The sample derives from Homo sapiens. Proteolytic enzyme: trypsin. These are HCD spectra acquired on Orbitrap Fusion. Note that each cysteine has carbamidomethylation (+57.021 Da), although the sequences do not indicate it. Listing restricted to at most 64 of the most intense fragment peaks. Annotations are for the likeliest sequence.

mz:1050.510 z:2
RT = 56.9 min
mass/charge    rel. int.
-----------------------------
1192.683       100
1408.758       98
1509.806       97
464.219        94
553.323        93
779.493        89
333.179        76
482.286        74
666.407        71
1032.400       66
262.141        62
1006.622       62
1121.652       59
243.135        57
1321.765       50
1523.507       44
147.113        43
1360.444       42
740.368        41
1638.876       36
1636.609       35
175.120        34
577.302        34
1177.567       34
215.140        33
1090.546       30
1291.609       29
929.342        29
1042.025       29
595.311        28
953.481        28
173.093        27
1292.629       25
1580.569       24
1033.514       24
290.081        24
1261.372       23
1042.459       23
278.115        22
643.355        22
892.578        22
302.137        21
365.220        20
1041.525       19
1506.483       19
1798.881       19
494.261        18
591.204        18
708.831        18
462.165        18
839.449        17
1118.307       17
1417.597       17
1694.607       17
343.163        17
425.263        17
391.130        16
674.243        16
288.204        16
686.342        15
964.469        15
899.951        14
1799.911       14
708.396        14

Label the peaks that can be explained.
175.120  y1 +R
288.204  y2 +L
425.263  y3 +H
482.286  y4 +G
553.323  y5 +A
666.407  y6 +L
779.493  y7 +L
892.578  y8 +I
1006.622  y9 +N
1121.652  y10 +D
1192.683  y11 +A
1408.758  y13 +SE
1509.806  y14 +T
1798.881  y16 +CE
899.951  y16^2
964.469  y17^2 +E
173.093  b2 +TA
302.137  b3 +E
462.165  b4 +C
591.204  b5 +E
674.243  b6-H2O
1417.597  b13-NH3
290.081  internal EC
343.163  internal DNI
391.130  internal CET

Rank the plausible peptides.
TAECETSEADNILLAGHLR, probability 99%

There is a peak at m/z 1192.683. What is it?
The peak at m/z 1192.683 is the ion y11, which here means the last 11 residues (ADNILLAGHLR), charge 1+.